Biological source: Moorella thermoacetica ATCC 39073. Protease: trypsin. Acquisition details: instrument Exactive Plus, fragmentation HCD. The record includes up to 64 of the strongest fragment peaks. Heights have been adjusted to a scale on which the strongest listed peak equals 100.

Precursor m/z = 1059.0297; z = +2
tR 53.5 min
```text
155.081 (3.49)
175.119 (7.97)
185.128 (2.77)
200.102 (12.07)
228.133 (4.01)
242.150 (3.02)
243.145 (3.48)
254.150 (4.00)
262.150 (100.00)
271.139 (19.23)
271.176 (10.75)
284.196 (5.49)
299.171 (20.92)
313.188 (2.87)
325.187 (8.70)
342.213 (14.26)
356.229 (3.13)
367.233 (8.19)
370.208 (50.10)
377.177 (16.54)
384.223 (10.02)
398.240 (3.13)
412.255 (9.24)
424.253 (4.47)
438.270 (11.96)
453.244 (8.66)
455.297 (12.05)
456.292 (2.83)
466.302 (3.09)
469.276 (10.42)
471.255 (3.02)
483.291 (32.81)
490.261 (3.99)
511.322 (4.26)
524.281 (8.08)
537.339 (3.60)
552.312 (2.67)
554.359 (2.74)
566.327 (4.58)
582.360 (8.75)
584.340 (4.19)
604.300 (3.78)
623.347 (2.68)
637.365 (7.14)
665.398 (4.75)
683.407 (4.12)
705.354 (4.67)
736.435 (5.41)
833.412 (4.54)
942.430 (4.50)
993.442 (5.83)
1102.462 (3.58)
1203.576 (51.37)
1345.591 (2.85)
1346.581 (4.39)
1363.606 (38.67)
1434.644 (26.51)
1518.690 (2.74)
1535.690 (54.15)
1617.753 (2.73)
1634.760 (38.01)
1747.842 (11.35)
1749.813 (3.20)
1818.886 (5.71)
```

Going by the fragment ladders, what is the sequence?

Precursor m/z 1059.0297 at 2+ works out to 2116.045 Da neutral mass.

From the C-terminus, the y series, with water plus one proton (19.018) as its origin:
y1 175.119: +156.101 = R
y2 262.150: +87.031 = S
y3 377.177: +115.027 = D
y4 490.261: +113.084 = L/I
y5 604.300: +114.039 = N
y6 705.354: +101.054 = T
y7 833.412: +128.058 = Q
y8 993.442: +160.030 = C(+57.02)
y10 1203.576: +210.134 = a gap consistent with L/I + P
y11 1363.606: +160.030 = C(+57.02)
y12 1434.644: +71.038 = A
y13 1535.690: +101.046 = T
y14 1634.760: +99.070 = V
y15 1747.842: +113.082 = L/I
y16 1818.886: +71.044 = A
Going from the last y ion to the whole peptide (MH+): 298.17 = a gap that this step does not resolve

From the N-terminus, the b series, with one proton (1.007) as its origin:
b? 200.102: +199.095 = a gap consistent with A + Q
b? 299.171: +99.069 = V
b? 370.208: +71.037 = A
b? 483.291: +113.083 = L/I
b? 582.360: +99.069 = V
b? 683.407: +101.047 = T

Putting the steps together: {199.095}VALVTAC(cam){210.134}C(cam)QTNLDSR. This is not a full sequence. Read L as L or I.

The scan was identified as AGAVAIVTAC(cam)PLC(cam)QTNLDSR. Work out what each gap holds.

199.095: AGA, 199.096 by calculation
210.134: PL, 210.137 by calculation
The whole peptide comes to 2116.041 Da, against 2116.045 measured.

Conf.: very strong, 99%
Peaks accounted for:
175.119: y1 +R
262.150: y2 +S
377.177: y3 +D
490.261: y4 +L
604.300: y5 +N
705.354: y6 +T
833.412: y7 +Q
993.442: y8 +C(cam)
1203.576: y10 +PL
1363.606: y11 +C(cam)
1434.644: y12 +A
1535.690: y13 +T
1634.760: y14 +V
1747.842: y15 +I
1818.886: y16 +A
200.102: b3 +AGA
299.171: b4 +V
370.208: b5 +A
483.291: b6 +I
582.360: b7 +V
683.407: b8 +T
1345.591: y11-H2O
1346.581: y11-NH3
665.398: b8-H2O
736.435: b9-H2O
271.176: a4
342.213: a5
455.297: a6
185.128: internal AI
228.133: internal NL
242.150: internal AVA
284.196: internal VAI